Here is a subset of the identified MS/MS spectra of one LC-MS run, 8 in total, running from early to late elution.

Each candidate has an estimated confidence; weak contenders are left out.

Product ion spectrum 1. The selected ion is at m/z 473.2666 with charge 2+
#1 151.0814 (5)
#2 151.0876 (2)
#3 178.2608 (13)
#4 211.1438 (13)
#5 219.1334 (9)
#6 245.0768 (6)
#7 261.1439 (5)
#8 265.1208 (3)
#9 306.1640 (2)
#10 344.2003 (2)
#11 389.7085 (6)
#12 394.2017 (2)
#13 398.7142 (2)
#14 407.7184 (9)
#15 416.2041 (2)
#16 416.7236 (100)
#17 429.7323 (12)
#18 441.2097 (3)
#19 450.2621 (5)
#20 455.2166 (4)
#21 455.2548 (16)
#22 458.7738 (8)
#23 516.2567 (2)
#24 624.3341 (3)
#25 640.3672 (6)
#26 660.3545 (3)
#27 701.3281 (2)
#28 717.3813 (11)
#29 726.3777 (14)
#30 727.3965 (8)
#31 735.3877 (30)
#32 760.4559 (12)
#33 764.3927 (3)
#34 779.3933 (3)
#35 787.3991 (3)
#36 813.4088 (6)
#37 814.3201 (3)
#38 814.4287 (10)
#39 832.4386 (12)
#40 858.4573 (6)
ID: LPTKEASSL
Confidence in the match: high
Calculated mass: 944.5179 Da | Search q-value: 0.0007 | Organism: Homo sapiens
Assigned peaks:
#1 151.0814 (5) unknown
#2 151.0876 (2) unknown
#3 178.2608 (13) unknown
#4 211.1438 (13) b2
#5 219.1334 (9) y2
#6 245.0768 (6) unknown
#7 261.1439 (5) unknown
#8 265.1208 (3) unknown
#9 306.1640 (2) y3
#10 344.2003 (2) unknown
#11 389.7085 (6) unknown
#12 394.2017 (2) unknown
#13 398.7142 (2) b8-H2O++
#14 407.7184 (9) b8++
#15 416.2041 (2) unknown
#16 416.7236 (100) y8++
#17 429.7323 (12) unknown
#18 441.2097 (3) unknown
#19 450.2621 (5) unknown
#20 455.2166 (4) unknown
#21 455.2548 (16) unknown
#22 458.7738 (8) unknown
#23 516.2567 (2) unknown
#24 624.3341 (3) unknown
#25 640.3672 (6) b6
#26 660.3545 (3) unknown
#27 701.3281 (2) unknown
#28 717.3813 (11) y7-H2O
#29 726.3777 (14) unknown
#30 727.3965 (8) b7
#31 735.3877 (30) y7
#32 760.4559 (12) unknown
#33 764.3927 (3) unknown
#34 779.3933 (3) unknown
#35 787.3991 (3) unknown
#36 813.4088 (6) unknown
#37 814.3201 (3) unknown
#38 814.4287 (10) b8
#39 832.4386 (12) y8
#40 858.4573 (6) unknown

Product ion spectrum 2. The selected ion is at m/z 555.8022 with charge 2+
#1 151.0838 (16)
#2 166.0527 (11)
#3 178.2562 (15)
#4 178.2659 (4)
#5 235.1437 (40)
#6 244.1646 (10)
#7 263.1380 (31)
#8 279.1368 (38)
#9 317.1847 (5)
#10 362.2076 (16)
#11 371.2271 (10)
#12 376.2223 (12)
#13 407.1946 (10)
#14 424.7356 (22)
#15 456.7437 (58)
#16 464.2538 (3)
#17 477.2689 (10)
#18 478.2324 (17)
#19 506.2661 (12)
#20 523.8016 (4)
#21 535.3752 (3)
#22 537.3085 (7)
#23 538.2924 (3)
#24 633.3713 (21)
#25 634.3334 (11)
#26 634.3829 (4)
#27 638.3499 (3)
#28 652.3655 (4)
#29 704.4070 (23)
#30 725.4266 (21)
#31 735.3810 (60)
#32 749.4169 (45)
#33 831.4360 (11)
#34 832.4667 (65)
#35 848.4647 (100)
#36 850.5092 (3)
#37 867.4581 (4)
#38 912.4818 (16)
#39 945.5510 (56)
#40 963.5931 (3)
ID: VYITRAQLM(+15.99)
Confidence in the match: high
Calculated mass: 1109.5903 Da | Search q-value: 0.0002 | Organism: Homo sapiens
Assigned peaks:
#1 151.0838 (16) unknown
#2 166.0527 (11) y1
#3 178.2562 (15) unknown
#4 178.2659 (4) unknown
#5 235.1437 (40) a2
#6 244.1646 (10) unknown
#7 263.1380 (31) b2
#8 279.1368 (38) y2
#9 317.1847 (5) unknown
#10 362.2076 (16) unknown
#11 371.2271 (10) unknown
#12 376.2223 (12) b3
#13 407.1946 (10) y3
#14 424.7356 (22) y7++
#15 456.7437 (58) unknown
#16 464.2538 (3) unknown
#17 477.2689 (10) b4
#18 478.2324 (17) y4
#19 506.2661 (12) y8++
#20 523.8016 (4) precursor-CH4SO++
#21 535.3752 (3) unknown
#22 537.3085 (7) unknown
#23 538.2924 (3) unknown
#24 633.3713 (21) b5
#25 634.3334 (11) y5
#26 634.3829 (4) unknown
#27 638.3499 (3) unknown
#28 652.3655 (4) unknown
#29 704.4070 (23) b6
#30 725.4266 (21) unknown
#31 735.3810 (60) y6
#32 749.4169 (45) unknown
#33 831.4360 (11) y7-NH3
#34 832.4667 (65) b7
#35 848.4647 (100) y7
#36 850.5092 (3) unknown
#37 867.4581 (4) unknown
#38 912.4818 (16) unknown
#39 945.5510 (56) b8
#40 963.5931 (3) unknown

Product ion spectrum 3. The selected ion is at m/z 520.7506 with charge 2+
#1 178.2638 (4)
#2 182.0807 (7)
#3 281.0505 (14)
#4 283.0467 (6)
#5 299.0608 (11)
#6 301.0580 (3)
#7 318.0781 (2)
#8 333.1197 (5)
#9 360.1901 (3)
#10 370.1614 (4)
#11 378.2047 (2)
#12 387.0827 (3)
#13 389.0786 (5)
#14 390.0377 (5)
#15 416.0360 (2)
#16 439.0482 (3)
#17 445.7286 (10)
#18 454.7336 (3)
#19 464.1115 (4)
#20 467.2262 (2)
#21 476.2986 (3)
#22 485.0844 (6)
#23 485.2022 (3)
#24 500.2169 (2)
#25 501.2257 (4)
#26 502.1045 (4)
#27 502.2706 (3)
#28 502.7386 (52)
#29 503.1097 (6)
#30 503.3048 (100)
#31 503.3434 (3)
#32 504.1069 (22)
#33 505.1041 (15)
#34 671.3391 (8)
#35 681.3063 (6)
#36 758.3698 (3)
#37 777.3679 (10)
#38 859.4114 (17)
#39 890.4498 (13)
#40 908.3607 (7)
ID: YPVPDVSTY
Confidence in the match: fairly high
Calculated mass: 1039.4862 Da | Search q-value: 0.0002 | Organism: Homo sapiens
Assigned peaks:
#1 178.2638 (4) unknown
#2 182.0807 (7) y1
#3 281.0505 (14) unknown
#4 283.0467 (6) unknown
#5 299.0608 (11) unknown
#6 301.0580 (3) unknown
#7 318.0781 (2) unknown
#8 333.1197 (5) unknown
#9 360.1901 (3) b3
#10 370.1614 (4) y3
#11 378.2047 (2) unknown
#12 387.0827 (3) unknown
#13 389.0786 (5) unknown
#14 390.0377 (5) unknown
#15 416.0360 (2) unknown
#16 439.0482 (3) unknown
#17 445.7286 (10) unknown
#18 454.7336 (3) unknown
#19 464.1115 (4) unknown
#20 467.2262 (2) unknown
#21 476.2986 (3) unknown
#22 485.0844 (6) unknown
#23 485.2022 (3) unknown
#24 500.2169 (2) unknown
#25 501.2257 (4) unknown
#26 502.1045 (4) unknown
#27 502.2706 (3) unknown
#28 502.7386 (52) unknown
#29 503.1097 (6) unknown
#30 503.3048 (100) unknown
#31 503.3434 (3) unknown
#32 504.1069 (22) unknown
#33 505.1041 (15) unknown
#34 671.3391 (8) b6
#35 681.3063 (6) y6
#36 758.3698 (3) b7
#37 777.3679 (10) unknown
#38 859.4114 (17) b8
#39 890.4498 (13) unknown
#40 908.3607 (7) unknown

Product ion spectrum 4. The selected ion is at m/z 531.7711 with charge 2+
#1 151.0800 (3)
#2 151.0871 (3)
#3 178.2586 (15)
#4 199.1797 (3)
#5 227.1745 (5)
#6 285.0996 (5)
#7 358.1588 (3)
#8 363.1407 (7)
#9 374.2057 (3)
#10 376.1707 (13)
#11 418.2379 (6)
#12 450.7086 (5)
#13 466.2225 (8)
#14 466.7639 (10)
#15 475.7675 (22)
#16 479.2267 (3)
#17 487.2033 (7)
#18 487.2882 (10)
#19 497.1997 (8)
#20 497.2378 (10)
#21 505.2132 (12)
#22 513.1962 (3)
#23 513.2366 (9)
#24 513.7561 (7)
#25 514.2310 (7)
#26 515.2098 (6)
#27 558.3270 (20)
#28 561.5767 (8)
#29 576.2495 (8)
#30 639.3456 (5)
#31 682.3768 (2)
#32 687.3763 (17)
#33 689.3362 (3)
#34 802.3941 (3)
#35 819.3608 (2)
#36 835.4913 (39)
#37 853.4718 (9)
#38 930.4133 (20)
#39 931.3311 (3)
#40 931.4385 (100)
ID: LPYLAEDEL
Confidence in the match: high
Calculated mass: 1061.5281 Da | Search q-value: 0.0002 | Organism: Homo sapiens
Assigned peaks:
#1 151.0800 (3) unknown
#2 151.0871 (3) unknown
#3 178.2586 (15) unknown
#4 199.1797 (3) unknown
#5 227.1745 (5) unknown
#6 285.0996 (5) unknown
#7 358.1588 (3) y3-H2O
#8 363.1407 (7) unknown
#9 374.2057 (3) b3
#10 376.1707 (13) y3
#11 418.2379 (6) unknown
#12 450.7086 (5) unknown
#13 466.2225 (8) unknown
#14 466.7639 (10) unknown
#15 475.7675 (22) unknown
#16 479.2267 (3) unknown
#17 487.2033 (7) y4-H2O
#18 487.2882 (10) b4
#19 497.1997 (8) unknown
#20 497.2378 (10) unknown
#21 505.2132 (12) y4
#22 513.1962 (3) unknown
#23 513.2366 (9) unknown
#24 513.7561 (7) unknown
#25 514.2310 (7) unknown
#26 515.2098 (6) unknown
#27 558.3270 (20) b5
#28 561.5767 (8) unknown
#29 576.2495 (8) y5
#30 639.3456 (5) unknown
#31 682.3768 (2) unknown
#32 687.3763 (17) b6
#33 689.3362 (3) y6
#34 802.3941 (3) b7
#35 819.3608 (2) unknown
#36 835.4913 (39) unknown
#37 853.4718 (9) unknown
#38 930.4133 (20) unknown
#39 931.3311 (3) unknown
#40 931.4385 (100) b8

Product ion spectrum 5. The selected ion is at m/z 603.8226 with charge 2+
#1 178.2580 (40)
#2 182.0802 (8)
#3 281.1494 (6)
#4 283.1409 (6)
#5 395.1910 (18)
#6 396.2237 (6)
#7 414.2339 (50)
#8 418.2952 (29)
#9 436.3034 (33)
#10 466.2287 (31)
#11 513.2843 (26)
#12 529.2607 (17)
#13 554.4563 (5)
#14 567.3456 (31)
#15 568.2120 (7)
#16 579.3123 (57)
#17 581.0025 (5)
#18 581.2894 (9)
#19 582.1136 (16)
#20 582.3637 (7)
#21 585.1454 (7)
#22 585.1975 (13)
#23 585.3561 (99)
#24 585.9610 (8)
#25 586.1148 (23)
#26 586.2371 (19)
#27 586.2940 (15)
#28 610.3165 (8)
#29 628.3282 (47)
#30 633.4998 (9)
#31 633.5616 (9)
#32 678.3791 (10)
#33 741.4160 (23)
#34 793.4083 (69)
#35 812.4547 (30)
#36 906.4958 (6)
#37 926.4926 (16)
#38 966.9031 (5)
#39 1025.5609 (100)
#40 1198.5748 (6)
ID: SAAALDVLANVY
Confidence in the match: high
Calculated mass: 1205.6292 Da | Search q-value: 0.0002 | Organism: Homo sapiens
Assigned peaks:
#1 178.2580 (40) unknown
#2 182.0802 (8) y1
#3 281.1494 (6) y2
#4 283.1409 (6) b4-H2O
#5 395.1910 (18) y3
#6 396.2237 (6) b5-H2O
#7 414.2339 (50) b5
#8 418.2952 (29) unknown
#9 436.3034 (33) unknown
#10 466.2287 (31) y4
#11 513.2843 (26) unknown
#12 529.2607 (17) b6
#13 554.4563 (5) unknown
#14 567.3456 (31) unknown
#15 568.2120 (7) unknown
#16 579.3123 (57) y5
#17 581.0025 (5) unknown
#18 581.2894 (9) unknown
#19 582.1136 (16) unknown
#20 582.3637 (7) unknown
#21 585.1454 (7) unknown
#22 585.1975 (13) unknown
#23 585.3561 (99) unknown
#24 585.9610 (8) unknown
#25 586.1148 (23) unknown
#26 586.2371 (19) unknown
#27 586.2940 (15) unknown
#28 610.3165 (8) b7-H2O
#29 628.3282 (47) b7
#30 633.4998 (9) unknown
#31 633.5616 (9) unknown
#32 678.3791 (10) y6
#33 741.4160 (23) b8
#34 793.4083 (69) y7
#35 812.4547 (30) b9
#36 906.4958 (6) y8
#37 926.4926 (16) b10
#38 966.9031 (5) unknown
#39 1025.5609 (100) b11
#40 1198.5748 (6) unknown

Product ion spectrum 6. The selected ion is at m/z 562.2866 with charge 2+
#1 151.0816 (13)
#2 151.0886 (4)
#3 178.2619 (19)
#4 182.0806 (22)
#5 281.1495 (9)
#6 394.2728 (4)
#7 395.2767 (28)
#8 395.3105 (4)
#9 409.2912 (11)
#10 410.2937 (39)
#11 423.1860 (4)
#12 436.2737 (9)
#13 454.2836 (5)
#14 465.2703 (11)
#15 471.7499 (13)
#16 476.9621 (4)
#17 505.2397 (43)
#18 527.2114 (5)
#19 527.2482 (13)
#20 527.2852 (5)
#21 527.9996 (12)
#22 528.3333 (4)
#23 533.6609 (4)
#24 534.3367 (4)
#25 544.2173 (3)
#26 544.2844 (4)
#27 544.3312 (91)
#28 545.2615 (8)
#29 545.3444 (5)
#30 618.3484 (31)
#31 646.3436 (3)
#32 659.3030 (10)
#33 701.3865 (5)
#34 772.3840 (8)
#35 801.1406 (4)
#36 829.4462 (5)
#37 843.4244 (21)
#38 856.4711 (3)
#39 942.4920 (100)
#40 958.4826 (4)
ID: FPDEGILAVY
Confidence in the match: fairly high
Calculated mass: 1122.5597 Da | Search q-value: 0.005 | Organism: Homo sapiens
Assigned peaks:
#1 151.0816 (13) unknown
#2 151.0886 (4) unknown
#3 178.2619 (19) unknown
#4 182.0806 (22) y1
#5 281.1495 (9) y2
#6 394.2728 (4) unknown
#7 395.2767 (28) unknown
#8 395.3105 (4) unknown
#9 409.2912 (11) unknown
#10 410.2937 (39) unknown
#11 423.1860 (4) unknown
#12 436.2737 (9) unknown
#13 454.2836 (5) unknown
#14 465.2703 (11) y4
#15 471.7499 (13) unknown
#16 476.9621 (4) unknown
#17 505.2397 (43) unknown
#18 527.2114 (5) unknown
#19 527.2482 (13) unknown
#20 527.2852 (5) unknown
#21 527.9996 (12) unknown
#22 528.3333 (4) unknown
#23 533.6609 (4) unknown
#24 534.3367 (4) unknown
#25 544.2173 (3) unknown
#26 544.2844 (4) unknown
#27 544.3312 (91) unknown
#28 545.2615 (8) unknown
#29 545.3444 (5) unknown
#30 618.3484 (31) unknown
#31 646.3436 (3) unknown
#32 659.3030 (10) b6
#33 701.3865 (5) unknown
#34 772.3840 (8) b7
#35 801.1406 (4) unknown
#36 829.4462 (5) unknown
#37 843.4244 (21) b8
#38 856.4711 (3) unknown
#39 942.4920 (100) b9
#40 958.4826 (4) y9-H2O

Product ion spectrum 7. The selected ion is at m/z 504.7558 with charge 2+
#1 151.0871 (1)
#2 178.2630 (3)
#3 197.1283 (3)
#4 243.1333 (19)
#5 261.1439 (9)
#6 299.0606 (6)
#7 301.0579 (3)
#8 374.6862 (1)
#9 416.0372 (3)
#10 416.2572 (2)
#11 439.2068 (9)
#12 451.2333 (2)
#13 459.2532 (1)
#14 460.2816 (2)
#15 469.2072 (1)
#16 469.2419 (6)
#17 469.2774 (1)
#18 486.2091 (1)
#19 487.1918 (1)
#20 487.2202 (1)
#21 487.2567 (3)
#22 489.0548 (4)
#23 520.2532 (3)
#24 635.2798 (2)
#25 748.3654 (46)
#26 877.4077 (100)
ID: FPFQDIEL
Confidence in the match: high
Calculated mass: 1007.4964 Da | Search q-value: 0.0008 | Organism: Homo sapiens
Assigned peaks:
#1 151.0871 (1) unknown
#2 178.2630 (3) unknown
#3 197.1283 (3) unknown
#4 243.1333 (19) y2-H2O
#5 261.1439 (9) y2
#6 299.0606 (6) unknown
#7 301.0579 (3) unknown
#8 374.6862 (1) unknown
#9 416.0372 (3) unknown
#10 416.2572 (2) unknown
#11 439.2068 (9) unknown
#12 451.2333 (2) unknown
#13 459.2532 (1) unknown
#14 460.2816 (2) unknown
#15 469.2072 (1) unknown
#16 469.2419 (6) unknown
#17 469.2774 (1) unknown
#18 486.2091 (1) unknown
#19 487.1918 (1) unknown
#20 487.2202 (1) unknown
#21 487.2567 (3) unknown
#22 489.0548 (4) unknown
#23 520.2532 (3) b4
#24 635.2798 (2) b5
#25 748.3654 (46) b6
#26 877.4077 (100) b7

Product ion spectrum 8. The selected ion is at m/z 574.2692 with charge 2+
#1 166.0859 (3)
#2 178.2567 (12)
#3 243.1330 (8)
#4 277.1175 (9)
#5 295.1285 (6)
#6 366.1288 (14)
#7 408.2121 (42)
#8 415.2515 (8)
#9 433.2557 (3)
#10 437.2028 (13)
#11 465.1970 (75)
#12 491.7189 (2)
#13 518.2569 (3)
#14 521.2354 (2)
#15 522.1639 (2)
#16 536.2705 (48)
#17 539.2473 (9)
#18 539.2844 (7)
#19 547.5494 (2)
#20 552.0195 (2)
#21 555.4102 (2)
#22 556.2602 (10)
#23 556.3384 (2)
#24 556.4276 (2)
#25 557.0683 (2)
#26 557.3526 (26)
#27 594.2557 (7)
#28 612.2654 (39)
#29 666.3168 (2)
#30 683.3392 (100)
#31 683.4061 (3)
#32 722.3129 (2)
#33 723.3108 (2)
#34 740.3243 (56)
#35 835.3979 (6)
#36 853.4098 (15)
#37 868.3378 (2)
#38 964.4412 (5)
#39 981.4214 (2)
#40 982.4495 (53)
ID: SYDVFQLEF
Confidence in the match: high
Calculated mass: 1146.5233 Da | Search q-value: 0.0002 | Organism: Homo sapiens
Assigned peaks:
#1 166.0859 (3) y1
#2 178.2567 (12) unknown
#3 243.1330 (8) internal LE
#4 277.1175 (9) y2-H2O
#5 295.1285 (6) y2
#6 366.1288 (14) b3
#7 408.2121 (42) y3
#8 415.2515 (8) unknown
#9 433.2557 (3) unknown
#10 437.2028 (13) a4
#11 465.1970 (75) b4
#12 491.7189 (2) unknown
#13 518.2569 (3) y4-H2O
#14 521.2354 (2) unknown
#15 522.1639 (2) unknown
#16 536.2705 (48) y4
#17 539.2473 (9) unknown
#18 539.2844 (7) unknown
#19 547.5494 (2) unknown
#20 552.0195 (2) unknown
#21 555.4102 (2) unknown
#22 556.2602 (10) unknown
#23 556.3384 (2) unknown
#24 556.4276 (2) unknown
#25 557.0683 (2) unknown
#26 557.3526 (26) unknown
#27 594.2557 (7) b5-H2O
#28 612.2654 (39) b5
#29 666.3168 (2) y5-NH3
#30 683.3392 (100) y5
#31 683.4061 (3) unknown
#32 722.3129 (2) b6-H2O
#33 723.3108 (2) unknown
#34 740.3243 (56) b6
#35 835.3979 (6) b7-H2O
#36 853.4098 (15) b7
#37 868.3378 (2) unknown
#38 964.4412 (5) b8-H2O
#39 981.4214 (2) unknown
#40 982.4495 (53) b8

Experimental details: The sample originates from Homo sapiens. Immunopeptidomics atlas of medulloblastoma: HLA class I and class II peptides were immunoprecipitated from tumors of patients and sequenced by LC-MS/MS to find tumor-associated antigens, compared against a benign immunopeptidome database and integrated with transcriptomic and epigenetic data. Each tumor gives HLA class I and, for some, class II eluates, often with repeated injections. Conditions of this sample: material: brain tumor tissue; clinical group: medulloblastoma; extract: HLA class I immunoprecipitation (W6/32). Protease digestion: not performed. Spectra from Orbitrap Fusion Lumos, fragmentation method CID.